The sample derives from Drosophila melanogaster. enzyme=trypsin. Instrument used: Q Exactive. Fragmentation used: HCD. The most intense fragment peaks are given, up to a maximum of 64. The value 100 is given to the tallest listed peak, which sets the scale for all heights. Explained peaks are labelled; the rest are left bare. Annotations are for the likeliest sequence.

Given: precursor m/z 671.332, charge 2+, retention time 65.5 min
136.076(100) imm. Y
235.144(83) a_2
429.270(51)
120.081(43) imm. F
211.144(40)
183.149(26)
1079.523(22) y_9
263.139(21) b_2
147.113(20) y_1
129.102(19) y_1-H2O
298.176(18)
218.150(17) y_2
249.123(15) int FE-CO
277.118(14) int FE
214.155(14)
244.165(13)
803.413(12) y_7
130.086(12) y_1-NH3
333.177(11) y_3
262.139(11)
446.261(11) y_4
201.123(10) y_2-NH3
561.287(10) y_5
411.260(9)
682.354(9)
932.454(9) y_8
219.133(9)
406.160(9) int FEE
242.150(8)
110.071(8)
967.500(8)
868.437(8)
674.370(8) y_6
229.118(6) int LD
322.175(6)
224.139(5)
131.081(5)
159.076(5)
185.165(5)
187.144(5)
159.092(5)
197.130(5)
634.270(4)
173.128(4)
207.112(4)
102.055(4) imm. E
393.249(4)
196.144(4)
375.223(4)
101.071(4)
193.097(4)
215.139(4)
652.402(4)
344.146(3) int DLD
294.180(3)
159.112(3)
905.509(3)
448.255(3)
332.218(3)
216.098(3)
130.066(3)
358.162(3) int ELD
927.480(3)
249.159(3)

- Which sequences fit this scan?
  YVFEELDLDAK - confident, 99%

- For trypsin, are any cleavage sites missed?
  Missed cleavages: none.

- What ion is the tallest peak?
  m/z 136.076 is imm. Y: the immonium ion of tyrosine.